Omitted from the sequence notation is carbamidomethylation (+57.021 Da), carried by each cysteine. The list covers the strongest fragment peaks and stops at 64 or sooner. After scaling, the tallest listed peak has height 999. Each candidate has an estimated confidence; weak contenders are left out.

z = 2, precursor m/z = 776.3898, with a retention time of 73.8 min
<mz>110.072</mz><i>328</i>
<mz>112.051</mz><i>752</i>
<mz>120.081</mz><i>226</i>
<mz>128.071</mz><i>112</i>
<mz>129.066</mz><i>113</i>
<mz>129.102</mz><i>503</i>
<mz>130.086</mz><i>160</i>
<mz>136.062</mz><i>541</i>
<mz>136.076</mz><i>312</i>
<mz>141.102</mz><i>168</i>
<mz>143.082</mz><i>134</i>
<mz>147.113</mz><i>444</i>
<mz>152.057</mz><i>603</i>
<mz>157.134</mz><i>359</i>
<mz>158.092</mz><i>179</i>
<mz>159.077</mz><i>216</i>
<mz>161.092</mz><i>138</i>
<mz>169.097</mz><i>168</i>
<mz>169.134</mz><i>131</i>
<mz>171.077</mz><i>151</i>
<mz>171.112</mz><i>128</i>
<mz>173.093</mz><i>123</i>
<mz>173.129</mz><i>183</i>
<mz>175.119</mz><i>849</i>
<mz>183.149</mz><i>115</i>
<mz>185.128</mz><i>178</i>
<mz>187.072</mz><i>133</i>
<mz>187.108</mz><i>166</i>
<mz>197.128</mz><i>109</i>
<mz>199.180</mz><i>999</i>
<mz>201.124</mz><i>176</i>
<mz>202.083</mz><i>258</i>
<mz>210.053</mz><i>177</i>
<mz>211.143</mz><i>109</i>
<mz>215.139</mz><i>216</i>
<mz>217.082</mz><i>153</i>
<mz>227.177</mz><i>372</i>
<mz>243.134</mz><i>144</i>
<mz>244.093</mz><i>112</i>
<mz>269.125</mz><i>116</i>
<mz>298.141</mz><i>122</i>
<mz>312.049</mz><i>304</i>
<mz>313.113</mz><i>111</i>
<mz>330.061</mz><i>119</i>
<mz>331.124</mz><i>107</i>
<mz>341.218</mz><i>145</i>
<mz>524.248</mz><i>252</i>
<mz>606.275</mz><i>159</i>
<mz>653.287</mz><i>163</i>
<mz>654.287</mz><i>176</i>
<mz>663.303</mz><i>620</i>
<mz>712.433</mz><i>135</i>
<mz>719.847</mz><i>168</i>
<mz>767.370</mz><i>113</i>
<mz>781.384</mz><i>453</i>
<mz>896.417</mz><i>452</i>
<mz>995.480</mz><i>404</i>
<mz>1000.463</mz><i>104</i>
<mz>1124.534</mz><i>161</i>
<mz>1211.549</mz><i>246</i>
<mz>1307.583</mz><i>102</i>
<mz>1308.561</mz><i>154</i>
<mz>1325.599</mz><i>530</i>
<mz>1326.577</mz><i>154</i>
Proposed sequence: LINSEVDKEFSDR
How sure: 99%
Formula: C66H106N18O25 | Precursor mass error: +4.8 ppm | Observed mass: 1550.765 Da | Stretches of unproven order: F10-D12
Marked peaks:
| m/z | ion |
|---|---|
| 120.081 | imm F |
| 158.092 | y1-NH3 |
| 175.119 | y1 |
| 199.180 | a2 |
| 202.083 | internal NS |
| 217.082 | internal SE |
| 227.177 | b2 |
| 313.113 | internal NSE-H2O |
| 331.124 | internal NSE |
| 341.218 | b3 |
| 524.248 | y4 |
| 606.275 | y10^2 |
| 653.287 | y5 |
| 654.287 | y11-H2O^2 |
| 663.303 | y11^2 |
| 719.847 | y12^2 |
| 767.370 | prec-H2O^2 |
| 781.384 | y6 |
| 896.417 | y7 |
| 995.480 | y8 |
| 1124.534 | y9 |
| 1211.549 | y10 |
| 1307.583 | y11-H2O |
| 1308.561 | y11-NH3 |
| 1325.599 | y11 |

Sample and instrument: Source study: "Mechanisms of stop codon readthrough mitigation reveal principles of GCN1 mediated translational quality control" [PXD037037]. The study's record names Caenorhabditis elegans and Homo sapiens. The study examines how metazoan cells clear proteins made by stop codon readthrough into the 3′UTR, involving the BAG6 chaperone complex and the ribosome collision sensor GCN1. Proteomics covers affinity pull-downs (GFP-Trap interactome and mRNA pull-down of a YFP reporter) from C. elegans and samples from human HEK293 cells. The protease here was trypsin. Data were collected with HCD fragmentation on Q Exactive HF.